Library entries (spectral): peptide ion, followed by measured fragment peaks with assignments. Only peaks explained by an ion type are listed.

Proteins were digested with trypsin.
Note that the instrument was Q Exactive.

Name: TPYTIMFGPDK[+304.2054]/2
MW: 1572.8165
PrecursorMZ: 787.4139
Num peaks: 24
136.0754 100 imm Y
155.0811 6 internal GP
171.1122 45 a2
187.1432 7 internal TI-28
197.1275 14 internal TI-18
199.1066 43 b2
215.1379 7 internal TI
233.1283 48 internal PY-28
247.1077 16 internal YT-18
261.1225 30 internal PY
265.1177 15 internal YT
344.1591 68 b3-18
362.1697 62 b3
445.2068 71 b4-18
451.3148 89 y1
463.2167 36 b4
548.3043 8 a5
558.2896 22 b5-18
566.3448 14 y2
576.3029 7 b5
663.3951 30 y3
720.4128 79 y4
867.4797 48 y5
998.5162 31 y6
How sure: 99%